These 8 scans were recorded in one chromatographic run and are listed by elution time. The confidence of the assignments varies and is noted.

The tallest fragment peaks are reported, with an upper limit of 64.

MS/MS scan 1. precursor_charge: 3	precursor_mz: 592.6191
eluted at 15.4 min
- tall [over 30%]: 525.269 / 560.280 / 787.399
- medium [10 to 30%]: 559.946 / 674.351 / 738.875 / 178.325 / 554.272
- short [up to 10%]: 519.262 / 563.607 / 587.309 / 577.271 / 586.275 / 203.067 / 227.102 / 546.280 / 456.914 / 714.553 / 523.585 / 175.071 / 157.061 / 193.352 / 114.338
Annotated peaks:
| m/z | ion |
|---|---|
| 587.309 | y10(2+) |
| 674.351 | y12(2+) +SS |
| 738.875 | y13(2+) +E |
| 787.399 | y14(2+) +P |
| 525.269 | y14(3+) |
| 563.607 | y15(3+) +D |
| 203.067 | b2 +SD |
| 175.071 | a2 |
Proposed peptide: SDPESSHESAPALHRR
Confidence: 90%
Competing matches: nothing close
Calculated monoisotopic mass: 1774.8347 Da
Mass error: +0.4 ppm
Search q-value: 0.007
Protein match: Golgi apparatus membrane protein TVP38 (FGENESH: predicted gene_3.446, A0A0K3C8S1)
Organism: Rhodotorula toruloides

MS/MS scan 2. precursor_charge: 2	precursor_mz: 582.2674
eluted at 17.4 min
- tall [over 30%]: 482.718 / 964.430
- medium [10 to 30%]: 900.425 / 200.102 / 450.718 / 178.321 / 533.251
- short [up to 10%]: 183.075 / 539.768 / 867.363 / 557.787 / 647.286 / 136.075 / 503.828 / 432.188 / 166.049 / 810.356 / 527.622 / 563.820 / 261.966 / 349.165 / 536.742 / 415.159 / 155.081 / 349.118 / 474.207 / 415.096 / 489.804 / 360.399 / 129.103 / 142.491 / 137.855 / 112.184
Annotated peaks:
| m/z | ion |
|---|---|
| 533.251 | y4 |
| 647.286 | y5 +N |
| 810.356 | y6 +Y |
| 964.430 | y8 +PG |
| 482.718 | y8(2+) |
| 200.102 | b2 +AQ |
| 900.425 | y8-64 |
| 450.718 | y8-64(2+) |
| 474.207 | y8-17(2+) |
| 183.075 | b2-17 |
| 155.081 | int. PG |
| 432.188 | int. PGYN |
| 136.075 | immonium Y |
Proposed peptide: AQPGYNPNM[+15.9949]R
Confidence: 90%
Competing matches: nothing close
Calculated monoisotopic mass: 1162.5189 Da
Mass error: +1.1 ppm
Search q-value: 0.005

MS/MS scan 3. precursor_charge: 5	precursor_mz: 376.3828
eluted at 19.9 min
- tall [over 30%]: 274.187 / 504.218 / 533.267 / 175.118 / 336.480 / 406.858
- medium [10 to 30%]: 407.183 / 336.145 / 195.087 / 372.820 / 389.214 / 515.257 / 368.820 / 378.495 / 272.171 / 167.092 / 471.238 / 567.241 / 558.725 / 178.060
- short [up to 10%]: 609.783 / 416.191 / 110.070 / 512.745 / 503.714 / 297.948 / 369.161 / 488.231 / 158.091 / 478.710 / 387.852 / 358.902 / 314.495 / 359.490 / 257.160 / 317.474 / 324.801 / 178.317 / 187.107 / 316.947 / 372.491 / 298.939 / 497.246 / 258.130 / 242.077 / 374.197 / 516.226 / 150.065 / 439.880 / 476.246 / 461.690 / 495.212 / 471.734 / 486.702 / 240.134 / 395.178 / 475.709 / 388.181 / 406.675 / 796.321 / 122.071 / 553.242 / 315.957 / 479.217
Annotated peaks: nothing assigned
Proposed peptide: no reliable match

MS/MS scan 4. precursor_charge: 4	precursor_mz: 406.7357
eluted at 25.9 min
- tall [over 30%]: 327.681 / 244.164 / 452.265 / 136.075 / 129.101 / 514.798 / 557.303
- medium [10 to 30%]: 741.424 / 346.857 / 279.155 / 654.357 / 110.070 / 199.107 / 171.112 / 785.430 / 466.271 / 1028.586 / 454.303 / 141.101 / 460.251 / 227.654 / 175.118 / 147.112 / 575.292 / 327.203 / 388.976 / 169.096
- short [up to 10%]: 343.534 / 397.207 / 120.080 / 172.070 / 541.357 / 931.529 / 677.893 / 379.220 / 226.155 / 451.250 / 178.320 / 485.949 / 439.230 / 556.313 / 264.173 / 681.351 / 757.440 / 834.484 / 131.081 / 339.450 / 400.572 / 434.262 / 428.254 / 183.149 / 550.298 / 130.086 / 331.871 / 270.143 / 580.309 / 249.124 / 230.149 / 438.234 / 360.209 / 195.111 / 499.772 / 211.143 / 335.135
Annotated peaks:
| m/z | ion |
|---|---|
| 147.112 | y1 +K |
| 244.164 | y2 +P |
| 454.303 | y4 +PI |
| 227.654 | y4(2+) |
| 834.484 | y8 |
| 931.529 | y9 +P |
| 466.271 | y9(2+) |
| 1028.586 | y10 +P |
| 514.798 | y10(2+) |
| 343.534 | y10(3+) |
| 677.893 | y13(2+) +PTK |
| 452.265 | y13(3+) |
| 339.450 | y13(4+) |
| 485.949 | y14(3+) +T |
| 388.976 | y15(4+) +P |
| 169.096 | b2 +AP |
| 270.143 | b3 +T |
| 129.101 | y1-18 |
| 130.086 | y1-17 |
| 226.155 | y2-18 |
| 141.101 | a2 |
| 327.203 | int. PTK |
| 397.207 | int. PTPT |
| 438.234 | int. PPATA |
| 575.292 | int. PPATAH |
| 110.070 | immonium H |
Proposed peptide: APTPTKPPATAHPIPK
Confidence: 98%
Competing matches: nothing close
Calculated monoisotopic mass: 1622.9144 Da
Mass error: -0.5 ppm
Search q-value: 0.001

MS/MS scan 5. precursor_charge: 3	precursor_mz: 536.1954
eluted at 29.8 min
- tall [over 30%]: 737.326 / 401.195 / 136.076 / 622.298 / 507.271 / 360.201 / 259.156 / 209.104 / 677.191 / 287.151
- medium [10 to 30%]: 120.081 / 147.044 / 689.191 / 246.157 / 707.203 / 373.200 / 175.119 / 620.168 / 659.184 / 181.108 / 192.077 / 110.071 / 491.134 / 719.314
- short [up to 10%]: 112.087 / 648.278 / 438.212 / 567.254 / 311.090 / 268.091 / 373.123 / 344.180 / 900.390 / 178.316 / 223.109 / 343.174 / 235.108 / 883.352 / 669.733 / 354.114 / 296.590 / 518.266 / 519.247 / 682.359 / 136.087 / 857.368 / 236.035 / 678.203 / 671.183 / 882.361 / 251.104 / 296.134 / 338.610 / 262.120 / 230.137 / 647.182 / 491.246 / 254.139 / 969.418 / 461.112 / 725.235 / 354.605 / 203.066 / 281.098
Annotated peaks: nothing assigned
Proposed peptide: no confident match

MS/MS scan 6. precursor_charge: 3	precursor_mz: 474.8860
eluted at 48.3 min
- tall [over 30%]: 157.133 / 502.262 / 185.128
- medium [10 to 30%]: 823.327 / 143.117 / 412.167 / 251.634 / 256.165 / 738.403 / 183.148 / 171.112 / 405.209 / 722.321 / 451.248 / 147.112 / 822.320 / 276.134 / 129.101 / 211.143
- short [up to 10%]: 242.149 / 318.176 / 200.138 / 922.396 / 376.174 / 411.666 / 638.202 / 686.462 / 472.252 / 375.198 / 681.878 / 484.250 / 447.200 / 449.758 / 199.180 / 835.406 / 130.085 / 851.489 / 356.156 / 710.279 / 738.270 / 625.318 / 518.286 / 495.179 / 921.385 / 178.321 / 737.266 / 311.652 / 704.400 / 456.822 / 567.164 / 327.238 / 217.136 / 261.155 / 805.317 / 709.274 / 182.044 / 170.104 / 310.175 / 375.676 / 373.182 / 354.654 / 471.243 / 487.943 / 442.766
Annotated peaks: nothing assigned
Proposed peptide: none found

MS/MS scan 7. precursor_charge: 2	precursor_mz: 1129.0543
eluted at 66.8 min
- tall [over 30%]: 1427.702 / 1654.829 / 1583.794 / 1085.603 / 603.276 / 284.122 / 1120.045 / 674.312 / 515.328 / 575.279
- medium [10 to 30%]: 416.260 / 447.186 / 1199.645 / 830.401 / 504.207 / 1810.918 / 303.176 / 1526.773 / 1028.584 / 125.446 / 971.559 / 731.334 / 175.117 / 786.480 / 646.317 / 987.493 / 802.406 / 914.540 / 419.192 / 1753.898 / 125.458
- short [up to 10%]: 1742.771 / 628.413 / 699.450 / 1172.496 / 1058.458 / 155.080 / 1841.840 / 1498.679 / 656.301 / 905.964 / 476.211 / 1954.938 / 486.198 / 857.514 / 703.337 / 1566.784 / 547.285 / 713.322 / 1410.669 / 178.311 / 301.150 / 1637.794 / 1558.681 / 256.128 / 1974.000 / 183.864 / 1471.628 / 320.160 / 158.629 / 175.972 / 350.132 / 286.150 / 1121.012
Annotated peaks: nothing assigned
Proposed peptide: unidentified

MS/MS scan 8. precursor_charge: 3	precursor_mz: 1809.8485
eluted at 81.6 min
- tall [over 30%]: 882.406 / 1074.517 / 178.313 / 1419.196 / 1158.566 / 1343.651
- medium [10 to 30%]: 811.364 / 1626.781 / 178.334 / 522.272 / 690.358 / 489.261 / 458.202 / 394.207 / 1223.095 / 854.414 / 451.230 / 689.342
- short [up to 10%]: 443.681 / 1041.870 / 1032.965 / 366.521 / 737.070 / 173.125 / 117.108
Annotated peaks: nothing assigned
Proposed peptide: no peptide assigned

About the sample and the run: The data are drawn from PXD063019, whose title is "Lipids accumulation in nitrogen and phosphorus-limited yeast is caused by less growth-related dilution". Species in the dataset: Yarrowia lipolytica and Rhodotorula toruloides. Recorded for this sample: strain: IFO0880; material: cells; method: label-free data-dependent acquisition, Orbitrap Fusion Lumos. The protease used was trypsin. The data were collected using HCD fragmentation.